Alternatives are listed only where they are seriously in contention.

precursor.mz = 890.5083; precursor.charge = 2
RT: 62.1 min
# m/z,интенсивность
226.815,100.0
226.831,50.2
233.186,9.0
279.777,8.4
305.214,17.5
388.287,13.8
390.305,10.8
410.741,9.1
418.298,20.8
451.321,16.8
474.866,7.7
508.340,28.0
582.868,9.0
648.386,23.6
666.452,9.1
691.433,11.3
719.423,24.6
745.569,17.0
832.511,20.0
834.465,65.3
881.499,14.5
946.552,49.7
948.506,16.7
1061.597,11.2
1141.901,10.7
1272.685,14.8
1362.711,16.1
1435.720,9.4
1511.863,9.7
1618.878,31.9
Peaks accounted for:
y2	508.340
y5	834.465
y6	948.506
y7	1061.597
y10	1362.711
b1	418.298
b3	648.386
b4	719.423
b5	832.511
b6	946.552
b9	1272.685
a1	390.305
a4	691.433
p-H2O++	881.499
cleaved tag	305.214
Shortlist:
* (+304.21)-LTEALNPNDK(+304.21)G | 99%
Calculated mass: 1779.0024 Da
Precursor error: -0.2 ppm
Bonds covered: 6 of 10
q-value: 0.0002
Observed mass: 1779.002 Da
Order taken from the database: T2-E3, P7-D9, K10-G11

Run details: The peptides come from proteins digested with trypsin. The mass spectrometer used for acquisition was Orbitrap Fusion Lumos.